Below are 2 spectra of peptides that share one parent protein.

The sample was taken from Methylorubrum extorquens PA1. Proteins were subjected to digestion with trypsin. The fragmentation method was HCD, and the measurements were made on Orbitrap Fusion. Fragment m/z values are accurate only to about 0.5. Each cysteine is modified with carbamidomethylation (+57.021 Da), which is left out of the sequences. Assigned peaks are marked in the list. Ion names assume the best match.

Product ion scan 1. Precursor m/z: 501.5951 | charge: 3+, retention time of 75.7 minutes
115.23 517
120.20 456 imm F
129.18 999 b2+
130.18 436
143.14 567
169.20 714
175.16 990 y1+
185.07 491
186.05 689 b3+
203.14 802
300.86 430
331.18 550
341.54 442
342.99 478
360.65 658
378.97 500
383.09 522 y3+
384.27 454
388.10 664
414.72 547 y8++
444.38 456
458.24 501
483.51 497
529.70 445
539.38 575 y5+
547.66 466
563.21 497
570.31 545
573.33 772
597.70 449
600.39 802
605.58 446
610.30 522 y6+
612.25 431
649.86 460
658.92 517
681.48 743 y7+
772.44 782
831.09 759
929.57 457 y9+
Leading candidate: AGGSVTTTFAAGVAHR, 0.99

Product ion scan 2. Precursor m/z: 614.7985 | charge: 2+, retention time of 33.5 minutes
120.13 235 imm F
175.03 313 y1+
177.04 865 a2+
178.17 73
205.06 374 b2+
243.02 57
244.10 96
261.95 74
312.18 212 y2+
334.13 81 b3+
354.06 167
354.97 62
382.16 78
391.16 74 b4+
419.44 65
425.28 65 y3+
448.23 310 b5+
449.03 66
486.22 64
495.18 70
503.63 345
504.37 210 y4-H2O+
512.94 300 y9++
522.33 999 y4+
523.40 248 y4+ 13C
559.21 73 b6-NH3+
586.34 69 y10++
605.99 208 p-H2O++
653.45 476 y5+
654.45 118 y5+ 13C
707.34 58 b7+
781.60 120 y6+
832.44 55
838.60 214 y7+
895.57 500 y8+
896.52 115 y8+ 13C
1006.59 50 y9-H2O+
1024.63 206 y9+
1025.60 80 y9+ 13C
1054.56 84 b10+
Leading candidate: GFEGGQMPLHR, 0.99

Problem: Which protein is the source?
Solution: Large ribosomal subunit protein uL15 (rplO, A9W4S1).

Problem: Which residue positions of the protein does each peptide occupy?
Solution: GFEGGQMPLHR (48-58), AGGSVTTTFAAGVAHR (144-159).

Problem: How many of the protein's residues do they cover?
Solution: 27/169 residues (16%).